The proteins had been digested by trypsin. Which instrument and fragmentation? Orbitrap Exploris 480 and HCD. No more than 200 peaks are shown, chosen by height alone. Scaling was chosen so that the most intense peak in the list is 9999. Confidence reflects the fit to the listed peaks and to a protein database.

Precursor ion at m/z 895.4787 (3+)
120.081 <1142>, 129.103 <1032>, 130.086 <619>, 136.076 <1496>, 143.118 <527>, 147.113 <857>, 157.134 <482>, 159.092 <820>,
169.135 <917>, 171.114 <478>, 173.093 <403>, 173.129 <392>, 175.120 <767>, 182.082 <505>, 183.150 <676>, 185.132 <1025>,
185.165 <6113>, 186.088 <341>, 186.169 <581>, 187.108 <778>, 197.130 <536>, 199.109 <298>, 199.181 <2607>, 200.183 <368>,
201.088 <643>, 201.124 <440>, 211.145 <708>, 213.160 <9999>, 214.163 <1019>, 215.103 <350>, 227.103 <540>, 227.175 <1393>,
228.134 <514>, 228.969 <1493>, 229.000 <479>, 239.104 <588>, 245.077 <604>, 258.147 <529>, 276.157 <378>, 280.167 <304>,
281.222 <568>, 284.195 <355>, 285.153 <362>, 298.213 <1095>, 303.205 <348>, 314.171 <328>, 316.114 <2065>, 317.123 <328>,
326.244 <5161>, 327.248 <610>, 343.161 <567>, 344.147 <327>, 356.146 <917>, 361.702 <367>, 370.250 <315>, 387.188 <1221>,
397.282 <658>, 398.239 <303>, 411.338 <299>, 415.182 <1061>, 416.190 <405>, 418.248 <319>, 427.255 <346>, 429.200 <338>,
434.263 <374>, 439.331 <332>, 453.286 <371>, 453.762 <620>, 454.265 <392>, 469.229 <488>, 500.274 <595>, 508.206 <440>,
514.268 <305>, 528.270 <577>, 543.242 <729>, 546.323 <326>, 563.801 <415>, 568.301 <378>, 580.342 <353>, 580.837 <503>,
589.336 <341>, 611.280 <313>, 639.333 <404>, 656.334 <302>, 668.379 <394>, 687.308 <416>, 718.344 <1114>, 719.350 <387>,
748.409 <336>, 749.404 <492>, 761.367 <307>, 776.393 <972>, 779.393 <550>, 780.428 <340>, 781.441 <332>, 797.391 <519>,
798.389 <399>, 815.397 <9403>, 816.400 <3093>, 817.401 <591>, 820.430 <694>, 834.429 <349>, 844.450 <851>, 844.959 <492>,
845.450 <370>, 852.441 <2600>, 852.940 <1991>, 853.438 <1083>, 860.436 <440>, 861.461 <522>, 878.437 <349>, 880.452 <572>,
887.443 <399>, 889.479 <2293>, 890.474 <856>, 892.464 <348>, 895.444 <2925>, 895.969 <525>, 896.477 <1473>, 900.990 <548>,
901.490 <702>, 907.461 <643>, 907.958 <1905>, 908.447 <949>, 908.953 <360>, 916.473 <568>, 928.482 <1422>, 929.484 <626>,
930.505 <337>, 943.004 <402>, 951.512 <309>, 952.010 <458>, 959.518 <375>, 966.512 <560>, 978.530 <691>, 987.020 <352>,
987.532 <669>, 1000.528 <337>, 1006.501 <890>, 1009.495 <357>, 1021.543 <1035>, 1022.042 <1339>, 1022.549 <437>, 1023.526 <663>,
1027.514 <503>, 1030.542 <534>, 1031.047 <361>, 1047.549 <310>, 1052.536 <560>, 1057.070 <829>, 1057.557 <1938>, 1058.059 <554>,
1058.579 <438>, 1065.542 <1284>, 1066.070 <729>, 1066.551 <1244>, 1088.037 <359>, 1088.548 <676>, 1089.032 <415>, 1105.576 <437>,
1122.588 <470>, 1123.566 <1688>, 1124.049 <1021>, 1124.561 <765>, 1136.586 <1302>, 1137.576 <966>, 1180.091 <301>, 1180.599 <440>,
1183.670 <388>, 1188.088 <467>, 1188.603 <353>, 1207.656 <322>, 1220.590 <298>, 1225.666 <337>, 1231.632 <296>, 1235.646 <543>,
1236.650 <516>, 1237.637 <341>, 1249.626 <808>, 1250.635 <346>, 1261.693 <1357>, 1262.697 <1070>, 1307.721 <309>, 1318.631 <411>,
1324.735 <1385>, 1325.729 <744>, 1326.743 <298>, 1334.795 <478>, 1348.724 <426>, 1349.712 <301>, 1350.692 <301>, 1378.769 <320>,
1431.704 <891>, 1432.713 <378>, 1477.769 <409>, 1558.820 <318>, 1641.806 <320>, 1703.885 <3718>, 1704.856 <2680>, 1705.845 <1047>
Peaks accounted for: y1 +K 147.113, y2 +E 276.157, y4 +CE 508.206, y6 +PL 718.344, y7 +P 815.397, y8 +L 928.482, y9 +H 1065.542, y10 +A 1136.586, y11 +V 1235.646, y12 +I 1348.724, y13 +E 1477.769, y15 +PE 1703.885, y15^2 852.441, y16^2 +Q 916.473, y18^2 +DV 1023.526, y19^2 +E 1088.037, y20^2 +A 1123.566, y21^2 +I 1180.091, b2 +LV 213.160, b3 +L 326.244, b4 +I 439.331, b11 1207.656, y1-H2O 129.103, y1-NH3 130.086, y2-H2O 258.147, y3-H2O 387.188, y7-H2O 797.391, y16-H2O^2 907.461, y16-NH3^2 907.958, a2 185.165, p-H2O^3 889.479, VA-CO internal 143.118, VA internal 171.114, AE-CO internal 173.093, LP-CO internal 183.150, DV-CO internal 187.108, PE-CO internal 199.109, LI-CO internal 199.181, AE internal 201.088, LP internal 211.145, DV internal 215.103, PE internal 227.103, LI internal 227.175, VQ internal 228.134, ED internal 245.077, IVA internal 284.195, LIA internal 298.213, IAE internal 314.171, AED internal 316.114, DVQ internal 343.161, EDV internal 344.147, PEE internal 356.146, VLIA internal 397.282, AEDV internal 415.182, LIAE internal 427.255, IAED internal 429.200, PEEI internal 469.229, PEEIV internal 568.301, PEEIVA internal 639.333, a2 iso1 186.169, LI-CO internal iso1 200.183, b2 iso1 214.163, b3 iso1 327.248, y6 iso1 719.350, y7-H2O iso1 798.389, y7 iso1 816.400, y7 iso2 817.401, y15^2 iso1 852.940, y15^2 iso2 853.438, y8 iso1 929.484, y9 iso1 1066.551, y19^2 iso1 1088.548, y21^2 iso1 1180.599, y11 iso1 1236.650
Rank 1: LVLIAEDVQPEEIVAHLPPLCEEK
Confidence: very strong
Molecular formula: C121H198N28O38S
Precursor mass error: +0.0 ppm
Matched intensity: 55%
Backbone bonds with an ion: 18 of 23
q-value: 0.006
Neutral mass: 2683.414 Da
Residues the ladder does not order: L1-V2, D7-V8, P10-E11, P19-L20, C21-E22